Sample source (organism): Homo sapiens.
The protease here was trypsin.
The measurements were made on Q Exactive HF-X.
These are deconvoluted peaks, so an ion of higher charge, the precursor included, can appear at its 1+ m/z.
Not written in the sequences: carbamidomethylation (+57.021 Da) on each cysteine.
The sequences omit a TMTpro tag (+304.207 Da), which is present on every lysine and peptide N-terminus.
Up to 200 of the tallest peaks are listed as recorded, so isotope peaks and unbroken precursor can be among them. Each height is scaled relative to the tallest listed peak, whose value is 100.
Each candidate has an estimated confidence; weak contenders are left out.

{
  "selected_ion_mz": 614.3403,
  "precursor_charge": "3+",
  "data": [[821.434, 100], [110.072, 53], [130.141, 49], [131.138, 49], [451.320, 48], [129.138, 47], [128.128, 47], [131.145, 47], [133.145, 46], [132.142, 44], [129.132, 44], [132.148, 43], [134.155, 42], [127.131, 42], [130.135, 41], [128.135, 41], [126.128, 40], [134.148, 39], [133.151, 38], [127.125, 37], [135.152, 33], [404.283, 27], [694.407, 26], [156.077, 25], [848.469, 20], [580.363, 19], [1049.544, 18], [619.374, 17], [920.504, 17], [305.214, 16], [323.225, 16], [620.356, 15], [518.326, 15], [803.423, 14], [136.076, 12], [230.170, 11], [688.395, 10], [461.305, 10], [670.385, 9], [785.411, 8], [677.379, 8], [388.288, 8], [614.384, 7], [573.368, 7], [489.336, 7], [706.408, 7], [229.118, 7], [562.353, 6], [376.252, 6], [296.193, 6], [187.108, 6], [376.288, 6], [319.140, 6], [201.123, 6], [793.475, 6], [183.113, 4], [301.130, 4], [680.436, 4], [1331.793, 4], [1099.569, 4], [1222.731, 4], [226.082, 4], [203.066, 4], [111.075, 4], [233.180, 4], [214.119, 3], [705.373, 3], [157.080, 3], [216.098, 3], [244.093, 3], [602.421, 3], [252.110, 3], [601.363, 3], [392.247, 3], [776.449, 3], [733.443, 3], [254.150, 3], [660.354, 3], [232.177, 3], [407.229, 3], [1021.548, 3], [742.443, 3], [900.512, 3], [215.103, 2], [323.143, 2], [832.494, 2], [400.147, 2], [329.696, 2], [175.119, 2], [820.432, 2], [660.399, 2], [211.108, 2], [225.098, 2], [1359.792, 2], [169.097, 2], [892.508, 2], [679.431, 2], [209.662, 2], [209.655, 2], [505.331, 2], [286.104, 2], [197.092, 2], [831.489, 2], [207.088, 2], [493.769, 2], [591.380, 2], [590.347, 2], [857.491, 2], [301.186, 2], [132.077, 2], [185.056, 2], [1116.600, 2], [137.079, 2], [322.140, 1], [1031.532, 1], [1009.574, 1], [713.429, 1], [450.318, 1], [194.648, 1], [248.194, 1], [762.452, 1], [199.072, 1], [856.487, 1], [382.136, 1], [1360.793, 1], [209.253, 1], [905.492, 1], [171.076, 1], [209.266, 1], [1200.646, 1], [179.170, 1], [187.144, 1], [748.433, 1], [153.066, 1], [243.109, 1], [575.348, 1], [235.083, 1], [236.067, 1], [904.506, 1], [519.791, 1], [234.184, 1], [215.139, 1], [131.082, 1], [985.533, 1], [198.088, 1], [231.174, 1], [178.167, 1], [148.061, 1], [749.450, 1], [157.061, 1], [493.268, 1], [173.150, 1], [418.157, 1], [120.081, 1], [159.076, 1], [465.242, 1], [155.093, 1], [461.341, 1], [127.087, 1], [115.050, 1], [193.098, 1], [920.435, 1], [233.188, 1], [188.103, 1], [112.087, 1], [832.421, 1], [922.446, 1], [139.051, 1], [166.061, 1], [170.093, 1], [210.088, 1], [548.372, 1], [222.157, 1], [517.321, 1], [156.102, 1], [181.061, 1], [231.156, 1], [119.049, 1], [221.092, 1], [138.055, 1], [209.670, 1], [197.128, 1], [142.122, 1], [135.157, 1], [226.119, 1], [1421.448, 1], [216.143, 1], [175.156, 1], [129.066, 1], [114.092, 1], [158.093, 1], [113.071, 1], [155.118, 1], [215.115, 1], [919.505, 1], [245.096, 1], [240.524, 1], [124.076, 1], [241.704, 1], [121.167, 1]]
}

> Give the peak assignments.
y1 +K = 451.32, y3 +QY = 742.44, y4 +N = 856.49, b1 +S = 392.25, b2 +L = 505.33, b3 +D = 620.36, b4 +I = 733.44, b5 +D = 848.47, b6 +H = 985.53, b6²⁺ = 493.27, b7 +N = 1099.57, H immonium = 110.07, Y immonium = 136.08, tag ion = 305.21, reporter = 126.13, reporter = 127.13, reporter = 127.13, reporter = 128.13, reporter = 128.14, reporter = 129.13, reporter = 129.14, reporter = 130.14, reporter = 130.14, reporter = 131.14, reporter = 131.15, reporter = 132.14, reporter = 132.15, reporter = 133.15, reporter = 133.15, reporter = 134.15, reporter = 134.16, reporter = 135.15, reporter = 135.16, H immonium M+1 = 111.08, Y immonium M+1 = 137.08

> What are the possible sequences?
SLDIDHNQYK
Estimated probability: 98%